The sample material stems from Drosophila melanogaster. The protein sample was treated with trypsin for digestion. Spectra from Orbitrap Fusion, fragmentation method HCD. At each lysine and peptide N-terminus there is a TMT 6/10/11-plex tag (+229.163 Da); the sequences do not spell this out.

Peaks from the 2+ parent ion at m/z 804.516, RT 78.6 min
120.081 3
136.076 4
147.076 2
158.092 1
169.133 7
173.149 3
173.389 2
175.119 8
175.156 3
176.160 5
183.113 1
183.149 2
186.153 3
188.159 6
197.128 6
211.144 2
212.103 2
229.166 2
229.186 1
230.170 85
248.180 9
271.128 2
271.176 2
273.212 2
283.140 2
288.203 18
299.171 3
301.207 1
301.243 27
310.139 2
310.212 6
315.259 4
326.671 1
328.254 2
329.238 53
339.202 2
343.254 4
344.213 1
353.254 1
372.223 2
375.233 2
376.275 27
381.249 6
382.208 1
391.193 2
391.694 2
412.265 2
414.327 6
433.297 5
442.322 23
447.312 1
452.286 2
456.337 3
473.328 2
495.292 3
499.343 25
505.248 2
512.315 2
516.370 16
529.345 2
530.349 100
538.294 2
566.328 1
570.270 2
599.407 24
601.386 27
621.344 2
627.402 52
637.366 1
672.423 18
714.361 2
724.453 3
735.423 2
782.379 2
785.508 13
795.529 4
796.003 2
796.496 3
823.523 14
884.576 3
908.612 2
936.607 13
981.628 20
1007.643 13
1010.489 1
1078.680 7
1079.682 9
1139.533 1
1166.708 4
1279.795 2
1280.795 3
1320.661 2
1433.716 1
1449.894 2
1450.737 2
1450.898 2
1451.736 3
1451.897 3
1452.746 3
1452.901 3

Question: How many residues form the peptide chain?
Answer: The peptide is 12 residues long.

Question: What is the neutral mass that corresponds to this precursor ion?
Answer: Mass (neutral) 1607.017 Da, computed as (m/z − 1.00728) × 2.

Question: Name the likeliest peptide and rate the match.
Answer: VIGQPVLAAPGK 99%

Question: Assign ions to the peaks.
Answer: 169.133 PV-CO internal, 197.128 PV internal, 230.170 intact tag, 283.140 GQP internal, 299.171 IGQ internal, 301.243 a1, 310.212 PVL internal, 329.238 b1, 376.275 y1, 381.249 PVLA internal, 382.208 GQPV internal, 414.327 a2, 433.297 y2, 442.322 b2, 452.286 PVLAA internal, 499.343 b3, 530.349 y3, 599.407 a4, 601.386 y4, 627.402 b4, 672.423 y5, 724.453 b5, 785.508 y6, 795.529 a6, 796.003 prec-NH3^2, 823.523 b6, 884.576 y7, 908.612 a7, 936.607 b7, 981.628 y8, 1007.643 b8, 1078.680 b9, 1079.682 b9+i, 1166.708 y10, 1279.795 y11, 1280.795 y11+i

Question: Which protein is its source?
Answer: Uncharacterized protein CG1161 (CG1161, Q9VNA4), residues 76 to 87; it is shared, with other genes numbering 1.

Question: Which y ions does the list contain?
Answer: y1, y2, y3, y4, y5, y6, y7, y8, y10 and y11.

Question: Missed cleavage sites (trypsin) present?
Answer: Zero.

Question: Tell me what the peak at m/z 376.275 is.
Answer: That peak, m/z 376.275, is y1: the last residue (K), charge 1+.